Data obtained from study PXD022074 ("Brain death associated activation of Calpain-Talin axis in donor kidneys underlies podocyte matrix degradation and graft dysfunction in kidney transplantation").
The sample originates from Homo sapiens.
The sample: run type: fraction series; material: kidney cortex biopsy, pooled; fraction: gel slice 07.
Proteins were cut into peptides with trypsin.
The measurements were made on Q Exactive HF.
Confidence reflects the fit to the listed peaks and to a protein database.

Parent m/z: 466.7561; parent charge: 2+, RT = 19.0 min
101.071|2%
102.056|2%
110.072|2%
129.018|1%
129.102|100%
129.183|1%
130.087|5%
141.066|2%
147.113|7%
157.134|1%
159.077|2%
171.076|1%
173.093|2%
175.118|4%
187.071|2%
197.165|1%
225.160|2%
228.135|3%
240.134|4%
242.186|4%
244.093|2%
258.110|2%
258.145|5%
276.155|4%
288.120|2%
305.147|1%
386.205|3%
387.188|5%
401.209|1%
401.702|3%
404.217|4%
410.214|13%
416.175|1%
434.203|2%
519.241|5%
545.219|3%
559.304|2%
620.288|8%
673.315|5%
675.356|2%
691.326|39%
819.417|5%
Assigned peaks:
101.071 Q immonium
102.056 E immonium
129.102 y1-H2O+
130.087 y1-NH3+
147.113 y1+
173.093 internal AT
225.160 b2-NH3+
242.186 b2+
244.093 internal DQ
258.110 internal QE
258.145 y2-H2O+
276.155 y2+
288.120 internal ATD
386.205 y3-H2O+
387.188 y3-NH3+
401.209 y7-H2O++
401.702 y7-NH3++
404.217 y3+
410.214 y7++
416.175 internal ATDQ
519.241 y4+
620.288 y5+
673.315 y6-H2O+
691.326 y6+
819.417 y7+
First choice: LKATDQEK - high, 99%
Mods: none
Elemental formula: C39H69N11O15
Backbone bonds with an ion: 7 of 7
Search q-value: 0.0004
Protein: Kinesin-1 heavy chain (KIF5B, P33176)
Species: Homo sapiens